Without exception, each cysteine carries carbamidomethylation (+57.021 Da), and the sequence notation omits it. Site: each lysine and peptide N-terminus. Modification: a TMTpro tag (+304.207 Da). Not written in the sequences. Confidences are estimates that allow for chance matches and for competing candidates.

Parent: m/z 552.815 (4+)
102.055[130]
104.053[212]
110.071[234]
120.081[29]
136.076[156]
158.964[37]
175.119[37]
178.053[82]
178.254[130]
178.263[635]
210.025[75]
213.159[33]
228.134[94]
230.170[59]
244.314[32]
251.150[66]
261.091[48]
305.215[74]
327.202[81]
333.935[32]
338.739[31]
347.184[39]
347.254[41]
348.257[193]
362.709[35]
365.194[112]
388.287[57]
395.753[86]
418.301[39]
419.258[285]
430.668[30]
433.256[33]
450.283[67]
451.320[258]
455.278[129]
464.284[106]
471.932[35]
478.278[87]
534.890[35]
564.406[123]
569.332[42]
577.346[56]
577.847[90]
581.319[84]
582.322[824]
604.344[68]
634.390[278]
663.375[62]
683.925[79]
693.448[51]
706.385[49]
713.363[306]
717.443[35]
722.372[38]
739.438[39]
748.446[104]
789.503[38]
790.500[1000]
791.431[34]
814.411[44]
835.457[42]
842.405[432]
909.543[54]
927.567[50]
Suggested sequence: GGYMEVINLHPEIK
Assignment confidence: high, 99%
Other contenders: none found
PTMs: only the fixed ones
Chemical formula: C88[13C]14H164N20[15N]4O27S
Explained intensity: 71%
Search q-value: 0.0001
From protein: Alanine aminotransferase 2 (Gpt2, Q8BGT5)
Protein positions: 350-363
Species: Mus musculus
Precursor neutral mass: 2207.231 Da
Order not shown by the fragments: G1-G2, N8-L9
Peaks accounted for: 102.055 (immonium E) | 104.053 (immonium M) | 110.071 (immonium H) | 136.076 (immonium Y) | 213.159 (VI internal) | 228.134 (IN internal) | 251.150 (LH internal) | 261.091 (ME internal) | 305.215 (intact tag) | 327.202 (VIN internal) | 365.194 (NLH internal) | 395.753 (y4++) | 419.258 (b2) | 451.320 (y1) | 455.278 (y5-H2O++) | 464.284 (y5++) | 478.278 (INLH internal) | 564.406 (y2) | 569.332 (y7-NH3++) | 577.847 (y7++) | 582.322 (b3) | 634.390 (y8++) | 683.925 (y9++) | 693.448 (y3) | 713.363 (b4) | 739.438 (y10-H2O++) | 748.446 (y10++) | 790.500 (y4) | 814.411 (b12-NH3++) | 842.405 (b5) | 909.543 (y5-H2O) | 927.567 (y5)

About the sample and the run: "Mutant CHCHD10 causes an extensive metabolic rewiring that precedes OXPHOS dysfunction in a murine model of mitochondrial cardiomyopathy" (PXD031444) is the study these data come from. The sample derives from Mus musculus. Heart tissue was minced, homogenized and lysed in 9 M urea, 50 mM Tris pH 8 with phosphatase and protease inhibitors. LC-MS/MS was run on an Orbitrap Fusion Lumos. Sample details: material: heart. Proteins were digested with trypsin. Recorded with HCD fragmentation (instrument: Orbitrap Fusion Lumos).